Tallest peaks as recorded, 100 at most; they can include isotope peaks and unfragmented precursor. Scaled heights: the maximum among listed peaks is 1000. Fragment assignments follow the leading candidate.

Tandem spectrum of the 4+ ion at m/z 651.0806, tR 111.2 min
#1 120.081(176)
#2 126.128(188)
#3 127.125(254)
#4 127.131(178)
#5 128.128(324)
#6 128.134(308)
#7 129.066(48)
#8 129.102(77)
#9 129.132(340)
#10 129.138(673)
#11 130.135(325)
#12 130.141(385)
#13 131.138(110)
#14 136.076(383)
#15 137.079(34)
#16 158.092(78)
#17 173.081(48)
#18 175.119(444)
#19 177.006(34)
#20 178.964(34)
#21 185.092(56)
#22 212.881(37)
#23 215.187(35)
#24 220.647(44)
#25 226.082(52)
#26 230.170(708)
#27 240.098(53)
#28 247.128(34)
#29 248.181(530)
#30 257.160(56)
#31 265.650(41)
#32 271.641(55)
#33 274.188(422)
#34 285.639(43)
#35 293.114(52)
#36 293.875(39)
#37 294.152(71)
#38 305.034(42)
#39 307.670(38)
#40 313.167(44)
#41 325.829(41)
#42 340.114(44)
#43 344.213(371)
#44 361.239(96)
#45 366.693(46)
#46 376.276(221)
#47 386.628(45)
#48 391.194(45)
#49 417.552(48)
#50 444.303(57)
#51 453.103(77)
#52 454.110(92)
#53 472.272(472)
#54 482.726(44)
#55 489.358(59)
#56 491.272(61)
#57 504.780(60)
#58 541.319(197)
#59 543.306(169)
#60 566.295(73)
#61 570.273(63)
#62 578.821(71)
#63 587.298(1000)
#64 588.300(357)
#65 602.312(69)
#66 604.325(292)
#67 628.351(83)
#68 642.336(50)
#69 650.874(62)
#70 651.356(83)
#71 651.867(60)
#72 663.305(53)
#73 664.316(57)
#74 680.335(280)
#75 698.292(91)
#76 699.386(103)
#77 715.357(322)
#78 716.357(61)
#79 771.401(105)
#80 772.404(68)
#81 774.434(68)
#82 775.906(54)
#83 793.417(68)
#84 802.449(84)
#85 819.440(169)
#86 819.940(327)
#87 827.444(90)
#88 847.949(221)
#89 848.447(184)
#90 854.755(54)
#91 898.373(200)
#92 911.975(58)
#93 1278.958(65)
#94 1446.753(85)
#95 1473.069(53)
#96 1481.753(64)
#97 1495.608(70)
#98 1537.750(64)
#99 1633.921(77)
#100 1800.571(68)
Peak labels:
  175.119 y_1
  274.188 y_2
  566.295 y_4
  680.335 y_5
  793.417 y_6
  344.213 b_1
  472.272 b_2
  587.298 b_3
  715.357 b_4
  158.092 y_1-NH3
  257.160 y_2-NH3
  663.305 y_5-NH3
  570.273 b_3-NH3
  391.194 internal LNY
  120.081 imm(F)
  136.076 imm(Y)
  230.170 cleaved tag
  126.128 reporter ion
  127.125 reporter ion
  127.131 reporter ion
  128.128 reporter ion
  128.134 reporter ion
  129.132 reporter ion
  129.138 reporter ion
  130.135 reporter ion
  130.141 reporter ion
  131.138 reporter ion
  137.079 imm(Y) iso1
  588.300 b_3 iso1
  716.357 b_4 iso1
Match: (+229.16)-NQDQQGPFK(+229.16)M(+15.99)C(+57.02)LNYEVR
How sure: high, 99%
Mods: a TMT 6/10/11-plex tag on the N-terminus, a TMT 6/10/11-plex tag on K9, oxidation on M10 and carbamidomethylation on C11
Formula: C106[13C]8H179N29[15N]2O34S2
Calculated monoisotopic mass: 2600.2881 Da
Intensity explained: 58%
Cleavages seen: 9 of 16
Protein: Mucin-5AC (MUC5AC, P98088)

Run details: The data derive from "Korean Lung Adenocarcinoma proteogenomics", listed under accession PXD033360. The sample was taken from Homo sapiens. Recorded for this sample: material: lung tissue; clinical group: never-smoker lung adenocarcinoma without EGFR or ALK alteration; extract: tryptic peptides, high-pH reversed-phase fraction, global proteome; fraction: 24. Digestion: trypsin. The instrument was Q Exactive, and the fragmentation method was HCD.